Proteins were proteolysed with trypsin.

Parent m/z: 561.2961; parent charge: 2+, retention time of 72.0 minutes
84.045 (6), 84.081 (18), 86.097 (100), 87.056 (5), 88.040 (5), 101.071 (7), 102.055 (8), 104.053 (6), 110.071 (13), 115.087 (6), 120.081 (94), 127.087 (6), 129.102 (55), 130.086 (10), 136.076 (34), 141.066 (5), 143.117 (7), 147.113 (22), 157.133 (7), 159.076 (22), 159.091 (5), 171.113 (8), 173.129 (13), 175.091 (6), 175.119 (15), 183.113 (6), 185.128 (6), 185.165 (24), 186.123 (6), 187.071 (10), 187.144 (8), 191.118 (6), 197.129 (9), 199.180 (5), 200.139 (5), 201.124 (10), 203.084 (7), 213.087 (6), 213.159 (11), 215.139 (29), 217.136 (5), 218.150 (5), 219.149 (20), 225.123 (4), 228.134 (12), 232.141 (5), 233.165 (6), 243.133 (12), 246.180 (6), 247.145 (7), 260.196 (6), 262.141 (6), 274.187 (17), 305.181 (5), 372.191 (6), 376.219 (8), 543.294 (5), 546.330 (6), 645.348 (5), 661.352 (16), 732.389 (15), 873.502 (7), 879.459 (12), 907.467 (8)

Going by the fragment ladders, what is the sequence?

The precursor, m/z 561.2961 with charge state 2+, has neutral mass 1120.578 Da.

y-ion series, C-terminus onward, starting at 19.018 (water plus a proton):
y1 147.113: +128.095 = K
y2 218.150: +71.037 = A
y3 305.181: +87.031 = S
y4 376.219: +71.038 = A
y6 546.330: +170.111 = a gap that may be A + V, or G + L/I (this step gives no order)
y7 661.352: +115.022 = D
y8 732.389: +71.037 = A
y9 879.459: +147.070 = F
Final y -> MH+: 242.13 = a gap that may be E + L/I, or K + N (this step gives no order)

What the steps support is (242.13 Da)FAD(170.111 Da)ASAK; they leave the rest open.

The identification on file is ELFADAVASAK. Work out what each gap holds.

EL weighs 242.127, for the gap of 242.13.
AV weighs 170.106, for the gap of 170.111.
The peptide's calculated mass is 1120.576 Da.

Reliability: very high, 99%
Peak assignments:
ion	m/z
y1	147.113
y2	218.150
y3	305.181
y4	376.219
y6	546.330
y7	661.352
y8	732.389
y9	879.459
b2	243.133
y1-H2O	129.102
y1-NH3	130.086
y2-H2O	200.139
y2-NH3	201.124
b2-H2O	225.123
b3-H2O	372.191
a1	102.055
a2	215.139
internal AS-H2O	141.066
internal AV-CO	143.117
internal AS	159.076
internal AV	171.113
internal AD	187.071
Imm-E-H2O	84.045
Imm-K-NH3	84.081
Imm-L/I	86.097
Imm-D	88.040
Imm-F	120.081